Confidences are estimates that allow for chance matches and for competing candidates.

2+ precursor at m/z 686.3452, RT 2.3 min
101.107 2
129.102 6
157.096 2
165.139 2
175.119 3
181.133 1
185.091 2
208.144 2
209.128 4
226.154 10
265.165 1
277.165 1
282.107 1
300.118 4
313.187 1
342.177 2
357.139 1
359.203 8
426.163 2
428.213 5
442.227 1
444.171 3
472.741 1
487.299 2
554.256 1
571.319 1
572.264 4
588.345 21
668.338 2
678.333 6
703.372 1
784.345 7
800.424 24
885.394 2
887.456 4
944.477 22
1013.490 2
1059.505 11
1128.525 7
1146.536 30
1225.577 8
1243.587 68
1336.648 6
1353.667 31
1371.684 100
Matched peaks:
175.119: y1 +R
359.203: y3 +PS
487.299: y4 +K
588.345: y5 +T
703.372: y6 +D
800.424: y7 +P
887.456: y8 +S
944.477: y9 +G
472.741: y9^2+
1059.505: y10 +D
1146.536: y11 +S
1243.587: y12 +P
226.154: b2 +KP
313.187: b3 +S
428.213: b4 +D
572.264: b6 +GS
784.345: b8 +PD
885.394: b9 +T
1013.490: b10 +K
342.177: y3-NH3
571.319: y5-NH3
1128.525: y11-H2O
1225.577: y12-H2O
208.144: b2-H2O
209.128: b2-NH3
554.256: b6-H2O
101.107: a1
1371.684: prec
157.096: int(PS-CO)
185.091: int(PS)
282.107: int(PSD-H2O)
300.118: int(PSD)
357.139: int(PSDG)
442.227: int(PDTK)
444.171: int(PSDGS)
Interpretation: KPSDGSPDTKPSR
Assignment confidence: 99%
Also possible: n/a
Mods: none
Chemical formula: C56H94N18O22
Calculated mass: 1370.6790 Da
Mass error: -2.3 ppm
Matched intensity: 87%
Cleavages seen: 11 of 12
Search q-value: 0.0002
Precursor neutral mass: 1370.676 Da
Order not shown by the fragments: P11-S12

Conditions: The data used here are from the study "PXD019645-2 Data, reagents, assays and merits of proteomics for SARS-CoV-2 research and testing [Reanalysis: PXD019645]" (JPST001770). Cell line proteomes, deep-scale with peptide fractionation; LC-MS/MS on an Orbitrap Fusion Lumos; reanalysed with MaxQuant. Digestion was done with trypsin. Mass spectrometer: Orbitrap Fusion Lumos.